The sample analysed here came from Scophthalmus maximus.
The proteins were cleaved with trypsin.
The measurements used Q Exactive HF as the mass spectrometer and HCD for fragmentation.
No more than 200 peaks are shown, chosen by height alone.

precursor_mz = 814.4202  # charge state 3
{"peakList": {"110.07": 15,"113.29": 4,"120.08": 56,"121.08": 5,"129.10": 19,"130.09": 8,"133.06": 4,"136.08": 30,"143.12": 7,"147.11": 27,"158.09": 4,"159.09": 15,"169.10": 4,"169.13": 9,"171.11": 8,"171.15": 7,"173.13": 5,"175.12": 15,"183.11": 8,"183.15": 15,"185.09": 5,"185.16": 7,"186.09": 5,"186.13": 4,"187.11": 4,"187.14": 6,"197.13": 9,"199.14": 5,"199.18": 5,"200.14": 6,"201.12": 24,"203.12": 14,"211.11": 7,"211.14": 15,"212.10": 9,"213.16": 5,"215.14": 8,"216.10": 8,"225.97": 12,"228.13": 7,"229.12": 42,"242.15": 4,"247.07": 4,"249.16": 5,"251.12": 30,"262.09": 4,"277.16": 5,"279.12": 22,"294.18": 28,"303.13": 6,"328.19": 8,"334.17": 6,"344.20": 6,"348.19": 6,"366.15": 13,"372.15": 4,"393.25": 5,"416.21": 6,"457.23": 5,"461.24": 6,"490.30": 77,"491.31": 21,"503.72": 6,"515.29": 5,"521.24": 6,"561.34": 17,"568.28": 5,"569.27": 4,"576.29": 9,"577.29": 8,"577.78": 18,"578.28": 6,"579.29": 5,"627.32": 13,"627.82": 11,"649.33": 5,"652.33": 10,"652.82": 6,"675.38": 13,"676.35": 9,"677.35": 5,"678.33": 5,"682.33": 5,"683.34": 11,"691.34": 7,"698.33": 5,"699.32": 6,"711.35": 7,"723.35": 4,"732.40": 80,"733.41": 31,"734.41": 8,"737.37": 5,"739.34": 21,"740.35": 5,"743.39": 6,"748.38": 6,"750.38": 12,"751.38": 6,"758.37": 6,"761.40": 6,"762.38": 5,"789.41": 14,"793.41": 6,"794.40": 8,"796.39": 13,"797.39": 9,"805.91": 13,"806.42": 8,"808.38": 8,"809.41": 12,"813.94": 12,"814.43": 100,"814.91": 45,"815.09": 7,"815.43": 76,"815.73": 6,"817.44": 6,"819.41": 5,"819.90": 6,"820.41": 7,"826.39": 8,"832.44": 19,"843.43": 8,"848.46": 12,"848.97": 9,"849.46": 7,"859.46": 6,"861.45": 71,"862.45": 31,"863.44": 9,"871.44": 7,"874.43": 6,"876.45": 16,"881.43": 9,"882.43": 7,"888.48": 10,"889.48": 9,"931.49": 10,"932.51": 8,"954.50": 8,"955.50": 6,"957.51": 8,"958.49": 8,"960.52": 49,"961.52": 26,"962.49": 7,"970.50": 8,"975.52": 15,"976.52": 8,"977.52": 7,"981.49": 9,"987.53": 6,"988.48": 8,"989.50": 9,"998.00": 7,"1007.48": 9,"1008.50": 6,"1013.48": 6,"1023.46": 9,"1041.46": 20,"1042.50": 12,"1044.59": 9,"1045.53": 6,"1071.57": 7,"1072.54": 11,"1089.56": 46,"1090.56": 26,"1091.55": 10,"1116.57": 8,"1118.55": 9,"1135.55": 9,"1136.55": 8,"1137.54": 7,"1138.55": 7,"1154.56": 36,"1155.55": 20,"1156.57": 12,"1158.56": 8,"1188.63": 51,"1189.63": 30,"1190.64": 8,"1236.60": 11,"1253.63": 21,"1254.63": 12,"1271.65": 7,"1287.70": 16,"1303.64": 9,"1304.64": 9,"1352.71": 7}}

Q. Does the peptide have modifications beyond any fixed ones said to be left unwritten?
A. Negative.

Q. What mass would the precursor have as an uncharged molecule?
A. In daltons, 2440.239, from (m/z − 1.00728) × 3.

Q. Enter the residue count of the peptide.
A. It has 22 residues.

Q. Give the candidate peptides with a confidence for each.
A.
1. FMSPLYSTNLVVEVEGNAPVFK - 99%

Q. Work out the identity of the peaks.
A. immonium F at 120.08 | immonium F isotope at 121.08 | y1-H2O at 129.10 | y1-NH3 at 130.09 | immonium Y at 136.08 | y1 at 147.11 | internal NA-CO at 158.09 | internal AP at 169.10 | internal VV-CO at 171.15 | internal PL-CO at 183.15 | internal SP at 185.09 | internal LV-CO at 185.16 | internal NA at 186.09 | y3²⁺ at 197.13 | internal VV at 199.14 | internal NL-CO at 200.14 | internal VE-CO at 201.12 | internal VE-H2O at 211.11 | internal PL at 211.14 | internal LV at 213.16 | internal TN at 216.10 | internal NL at 228.13 | internal VE at 229.12 | a2 at 251.12 | y2-NH3 at 277.16 | b2 at 279.12 | y2 at 294.18 | internal STN at 303.13 | internal VVE at 328.19 | internal PVF at 344.20 | b3 at 366.15 | internal EGNA at 372.15 | y3 at 393.25 | internal STNL at 416.21 | internal SPLY at 461.24 | y4 at 490.30 | y4 isotope at 491.31 | y5 at 561.34 | b5 at 576.29 | y6 at 675.38 | a6 at 711.35 | y7 at 732.40 | y7 isotope at 733.41 | y7 2nd isotope at 734.41 | b6 at 739.34 | b6 isotope at 740.35 | b7-H2O at 808.38 | b7 at 826.39 | y8-H2O at 843.43 | y8 at 861.45 | y8 isotope at 862.45 | y9 at 960.52 | y9 isotope at 961.52 | a9 at 1013.48 | b9-H2O at 1023.46 | b9 at 1041.46 | y10-H2O at 1071.57 | y10-NH3 at 1072.54 | y10 at 1089.56 | y10 isotope at 1090.56 | y10 2nd isotope at 1091.55 | b10-NH3 at 1137.54 | b10-NH3 isotope at 1138.55 | b10 at 1154.56 | y11 at 1188.63 | y11 isotope at 1189.63 | y11 2nd isotope at 1190.64 | b11-NH3 at 1236.60 | b11 at 1253.63 | b11 isotope at 1254.63 | y12 at 1287.70 | b12 at 1352.71